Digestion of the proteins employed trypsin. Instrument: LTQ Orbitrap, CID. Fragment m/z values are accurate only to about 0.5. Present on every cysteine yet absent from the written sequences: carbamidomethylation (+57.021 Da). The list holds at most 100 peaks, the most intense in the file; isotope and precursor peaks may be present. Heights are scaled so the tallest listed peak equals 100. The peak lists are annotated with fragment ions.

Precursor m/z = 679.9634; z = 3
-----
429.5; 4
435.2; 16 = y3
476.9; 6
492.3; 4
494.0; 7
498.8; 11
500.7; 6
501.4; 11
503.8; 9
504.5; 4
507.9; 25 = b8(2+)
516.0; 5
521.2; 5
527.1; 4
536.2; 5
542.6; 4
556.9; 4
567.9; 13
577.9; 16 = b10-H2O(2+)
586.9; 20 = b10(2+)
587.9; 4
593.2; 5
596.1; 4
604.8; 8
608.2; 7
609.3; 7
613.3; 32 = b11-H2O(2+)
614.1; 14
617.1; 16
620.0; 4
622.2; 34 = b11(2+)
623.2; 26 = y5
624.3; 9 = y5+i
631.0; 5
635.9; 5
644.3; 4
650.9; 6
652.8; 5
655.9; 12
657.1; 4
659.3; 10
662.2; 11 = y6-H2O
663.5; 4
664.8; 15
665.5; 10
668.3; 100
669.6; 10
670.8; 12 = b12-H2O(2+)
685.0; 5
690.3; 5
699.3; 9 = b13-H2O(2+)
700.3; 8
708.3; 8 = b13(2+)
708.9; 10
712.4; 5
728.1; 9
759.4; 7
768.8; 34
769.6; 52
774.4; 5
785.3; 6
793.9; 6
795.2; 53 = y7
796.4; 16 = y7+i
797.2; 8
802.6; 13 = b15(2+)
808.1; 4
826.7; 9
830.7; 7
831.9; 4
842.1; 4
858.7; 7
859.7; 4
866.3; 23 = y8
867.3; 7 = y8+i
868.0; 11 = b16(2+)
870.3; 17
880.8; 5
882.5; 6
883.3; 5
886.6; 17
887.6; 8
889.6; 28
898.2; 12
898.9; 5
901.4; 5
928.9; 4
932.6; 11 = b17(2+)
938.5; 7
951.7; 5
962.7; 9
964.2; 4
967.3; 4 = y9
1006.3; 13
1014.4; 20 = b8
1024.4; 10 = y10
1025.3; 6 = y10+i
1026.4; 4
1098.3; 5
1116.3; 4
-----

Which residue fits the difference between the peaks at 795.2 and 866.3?
The observed gap, 71.1, agrees with the residue mass of alanine (A), 71.0.

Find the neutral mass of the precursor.
2036.868 Da, i.e. (m/z − 1.00728) × 3.

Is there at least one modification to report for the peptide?
None.

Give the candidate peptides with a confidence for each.
LEDDRAWQGTADGGMMER
Est. probability: 0.99
Close rivals: none

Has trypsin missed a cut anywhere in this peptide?
Missed cleavage count: 1; located after R5.

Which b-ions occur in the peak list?
b8, b10, b11, b13, b15, b16 and b17.

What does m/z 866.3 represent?
The peak at m/z 866.3 comes from y8, that is, the last 8 residues (ADGGMMER), charge 1+.